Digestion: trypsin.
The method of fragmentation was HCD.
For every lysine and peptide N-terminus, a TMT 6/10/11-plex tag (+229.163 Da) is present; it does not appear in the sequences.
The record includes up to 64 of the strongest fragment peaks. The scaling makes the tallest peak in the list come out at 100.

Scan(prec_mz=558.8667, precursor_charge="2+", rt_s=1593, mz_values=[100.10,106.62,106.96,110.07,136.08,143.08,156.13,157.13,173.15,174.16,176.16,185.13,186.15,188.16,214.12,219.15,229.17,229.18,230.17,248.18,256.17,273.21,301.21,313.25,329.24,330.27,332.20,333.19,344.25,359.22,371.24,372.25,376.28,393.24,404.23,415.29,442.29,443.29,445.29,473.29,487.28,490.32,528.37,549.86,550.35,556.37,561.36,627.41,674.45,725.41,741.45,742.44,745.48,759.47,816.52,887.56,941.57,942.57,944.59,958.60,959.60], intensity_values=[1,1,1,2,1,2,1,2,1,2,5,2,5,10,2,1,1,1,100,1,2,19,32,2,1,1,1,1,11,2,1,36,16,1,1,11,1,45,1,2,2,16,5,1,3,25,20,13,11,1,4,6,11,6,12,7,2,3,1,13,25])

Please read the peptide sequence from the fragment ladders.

The uncharged mass of the precursor at m/z 558.8667 (2+) is 1115.719 Da.

y ladder from the C-terminus, baseline water + proton = 19.018:
y1 376.28: +357.26 = K(+229.16)
y2 490.32: +114.04 = N
y3 561.36: +71.04 = A
y4 674.45: +113.09 = L/I
y5 745.48: +71.03 = A
y6 816.52: +71.04 = A
What remains between the final y ion and the whole peptide (MH+)? 300.21 = A with the terminal +229.16

From a start of one proton (1.007), the b ions read from the N-terminal end:
b1 301.21: +300.20 = A with the terminal +229.16
b2 372.25: +71.04 = A
b3 443.29: +71.04 = A
b4 556.37: +113.08 = L/I
b5 627.41: +71.04 = A
b6 741.45: +114.04 = N
Gap between the last b ion and the whole peptide (MH+, less water): 357.27 = K(+229.16)

The matching peptide is AAALANK; 1115.707 Da is its calculated mass. The steps do not tell L from I, so the letters chosen there are not shown by the ladders.

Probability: 0.99
Annotated peaks: 230.17 is tag ion; 443.29 is b3; 372.25 is b2; 301.21 is b1; 556.37 is b4; 561.36 is y3; 273.21 is a1; 490.32 is y2; 376.28 is y1; 627.41 is b5; 816.52 is y6; 344.25 is a2; 674.45 is y4; 745.48 is y5; 415.29 is a3; 528.37 is a4; 741.45 is b6; 550.35 is parent-NH3++; 256.17 is int(AAL); 473.29 is y2-NH3; 157.13 is int(AL-CO); 185.13 is int(AL); 143.08 is int(AA); 549.86 is parent-H2O++